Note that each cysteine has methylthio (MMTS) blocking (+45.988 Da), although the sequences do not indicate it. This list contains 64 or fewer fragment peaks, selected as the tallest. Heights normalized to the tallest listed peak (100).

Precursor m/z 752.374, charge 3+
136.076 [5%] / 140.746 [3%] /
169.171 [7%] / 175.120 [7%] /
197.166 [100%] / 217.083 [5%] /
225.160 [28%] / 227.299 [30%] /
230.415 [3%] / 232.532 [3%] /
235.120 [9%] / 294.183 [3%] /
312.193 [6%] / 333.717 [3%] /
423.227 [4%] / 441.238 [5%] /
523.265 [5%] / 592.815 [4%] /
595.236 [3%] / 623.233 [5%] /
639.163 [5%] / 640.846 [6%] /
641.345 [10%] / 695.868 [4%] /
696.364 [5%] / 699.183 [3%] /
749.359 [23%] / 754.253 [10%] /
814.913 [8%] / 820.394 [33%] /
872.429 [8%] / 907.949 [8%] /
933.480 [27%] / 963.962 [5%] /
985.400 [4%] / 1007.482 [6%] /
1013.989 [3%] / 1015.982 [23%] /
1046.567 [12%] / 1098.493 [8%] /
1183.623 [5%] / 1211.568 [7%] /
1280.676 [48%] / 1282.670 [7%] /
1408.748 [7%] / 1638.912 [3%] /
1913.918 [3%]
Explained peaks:
175.12: y1 +R
523.27: y4 +QGY
749.36: y6 +PE
820.39: y7 +A
933.48: y8 +I
1046.57: y9 +L
1183.62: y10 +H
1280.68: y11 +P
640.85: y11++
1408.75: y12 +Q
814.91: y14++ +GY
872.43: y15++ +D
907.95: y16++ +A
1015.98: y18++ +SE
225.16: b2 +(+26)-VV
312.19: b3 +S
441.24: b4 +E
695.87: y12-H2O++
696.36: y12-NH3++
963.96: y17-NH3++
1007.48: y18-NH3++
294.18: b3-H2O
423.23: b4-H2O
197.17: a2
217.08: int(SE)
235.12: int(PH)
136.08: Imm-Y
641.35: y11++ 13C
Plausible peptides: {"(+26)-VVSEADGYQPHLIAPEQGYR": "leaning"}
Observed mass: 2254.100 Da

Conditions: Organism of origin: Arabidopsis thaliana. Conditions of this sample: strain: Col-0; material: seedlings, 7-day-old; extract: streptavidin pull-down of biotinylated proteins, on-bead trypsin digest. The enzyme used for digestion was trypsin. Run on Orbitrap Exploris 480, fragmented with HCD.